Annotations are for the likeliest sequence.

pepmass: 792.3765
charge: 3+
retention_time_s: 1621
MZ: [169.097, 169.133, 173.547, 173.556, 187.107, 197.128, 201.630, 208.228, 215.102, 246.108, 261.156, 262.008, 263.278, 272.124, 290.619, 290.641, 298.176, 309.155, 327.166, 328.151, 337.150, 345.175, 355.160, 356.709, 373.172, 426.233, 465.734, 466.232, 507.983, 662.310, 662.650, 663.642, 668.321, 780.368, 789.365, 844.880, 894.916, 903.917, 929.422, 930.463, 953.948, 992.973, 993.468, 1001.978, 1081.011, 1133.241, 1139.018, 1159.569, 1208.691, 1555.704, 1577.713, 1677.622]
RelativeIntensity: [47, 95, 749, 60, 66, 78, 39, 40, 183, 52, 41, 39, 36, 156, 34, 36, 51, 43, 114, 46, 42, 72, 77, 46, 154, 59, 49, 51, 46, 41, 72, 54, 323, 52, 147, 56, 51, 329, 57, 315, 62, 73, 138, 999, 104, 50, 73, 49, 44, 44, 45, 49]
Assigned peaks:
y2 261.156
y8 930.463
y8^2+ 465.734
y10 1159.569
y14 1577.713
y14^2+ 789.365
y16^2+ 903.917
y18^2+ 1001.978
y20^2+ 1081.011
b2 215.102
b3 272.124
b4 373.172
y15-17^2+ 844.880
y16-18^2+ 894.916
y18-18^2+ 992.973
y18-17^2+ 993.468
b4-18 355.160
a2 187.107
a4 345.175
int. PV-28 169.133
int. PV 197.128
int. TPV 298.176
int. TQP-18 309.155
int. TQP 327.166
int. PVTQ 426.233
y8^2+ iso1 466.232
Suggested sequence: VDGTPVTQGMETTQPSKQS[Formyl]NNK
Probability: 20%
Alternative assignments: VDGTPVTQGMETTQPS[Formyl]KQSNNK, probability 20%; something unlisted, probability 60%
Neutral mass: 2374.108 Da

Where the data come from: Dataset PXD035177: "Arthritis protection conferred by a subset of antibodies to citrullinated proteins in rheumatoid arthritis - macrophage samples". Organism of origin: Mus musculus. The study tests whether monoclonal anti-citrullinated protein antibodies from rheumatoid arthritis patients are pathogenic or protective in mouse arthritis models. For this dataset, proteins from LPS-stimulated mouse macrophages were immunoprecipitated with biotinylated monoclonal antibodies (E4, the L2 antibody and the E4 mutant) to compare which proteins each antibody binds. Recorded for this sample: material: macrophage protein extract; treatment: LPS stimulation overnight; dose: 500 ng/ml LPS; extract: immunoprecipitation with biotinylated monoclonal antibody. The proteins were cleaved with trypsin. For these measurements the instrument was Orbitrap Fusion Lumos and fragmentation was done by HCD.